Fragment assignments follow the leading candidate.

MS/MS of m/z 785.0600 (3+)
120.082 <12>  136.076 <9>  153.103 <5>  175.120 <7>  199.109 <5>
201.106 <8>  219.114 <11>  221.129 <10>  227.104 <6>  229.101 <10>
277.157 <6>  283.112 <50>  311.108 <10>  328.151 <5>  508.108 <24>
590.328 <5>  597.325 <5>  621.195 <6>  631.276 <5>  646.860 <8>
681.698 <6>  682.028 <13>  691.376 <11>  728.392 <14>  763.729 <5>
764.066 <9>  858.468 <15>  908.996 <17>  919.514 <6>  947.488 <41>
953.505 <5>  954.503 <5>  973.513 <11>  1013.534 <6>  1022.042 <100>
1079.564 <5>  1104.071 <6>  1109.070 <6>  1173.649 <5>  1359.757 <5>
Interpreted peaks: 175.120 is y1 +R; 597.325 is y11(2+); 646.860 is y12(2+) +V; 728.392 is y13(2+) +Y; 858.468 is y15(2+) +FL; 908.996 is y16(2+) +T; 973.513 is y17(2+) +E; 1022.042 is y18(2+) +P; 681.698 is y18(3+); 311.108 is b2 +M(ox)Y; 1013.534 is y18-NH3(2+); 283.112 is a2; 763.729 is prec-CH4SO(3+); 199.109 is internal PE-CO; 219.114 is internal AF; 227.104 is internal PE; 277.157 is internal LY; 328.151 is internal PET; 120.082 is immonium F; 136.076 is immonium Y; 682.028 is y18(3+) isotope; 764.066 is prec-CH4SO(3+) isotope
Peptide call: M(ox)YPETFLYVTSSAGIRQAFR (0.90)
Modified residues: oxidation on M1 | Calculated monoisotopic mass: 2352.1573 Da | Precursor error: +0.4 ppm | Explained intensity: 66% | Bond coverage: 8 of 19 | Observed mass: 2352.158 Da | Order taken from the database: M1-Y2, F6-L7, T10-F19

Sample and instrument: The sample derives from Homo sapiens. The proteins had been digested by trypsin. Ion dissociation was performed by HCD.